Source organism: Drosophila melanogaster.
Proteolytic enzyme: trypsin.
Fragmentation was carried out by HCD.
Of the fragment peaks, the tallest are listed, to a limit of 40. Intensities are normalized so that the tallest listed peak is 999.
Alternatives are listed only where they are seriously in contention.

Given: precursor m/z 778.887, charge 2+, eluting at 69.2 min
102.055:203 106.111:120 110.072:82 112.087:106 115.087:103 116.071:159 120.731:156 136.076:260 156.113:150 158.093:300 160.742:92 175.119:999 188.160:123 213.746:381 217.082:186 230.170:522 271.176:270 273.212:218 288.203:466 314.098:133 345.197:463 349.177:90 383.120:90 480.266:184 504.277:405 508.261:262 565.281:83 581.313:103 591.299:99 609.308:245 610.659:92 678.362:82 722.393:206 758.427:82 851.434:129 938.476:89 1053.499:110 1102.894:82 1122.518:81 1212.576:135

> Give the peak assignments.
102.055 immonium E; 112.087 immonium R-NH3; 136.076 immonium Y; 158.093 y1-NH3; 175.119 y1; 217.082 internal-ES; 230.170 cleaved tag; 271.176 y2-NH3; 288.203 y2; 345.197 b1; 480.266 a2; 504.277 y4; 508.261 b2; 581.313 a3; 591.299 b3-H2O; 609.308 b3; 722.393 b4; 851.434 b5; 938.476 b6; 1053.499 b7; 1122.518 b8-H2O; 1212.576 y10

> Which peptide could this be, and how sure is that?
(tmt)-DYTLESDSELR
Certainty: 99%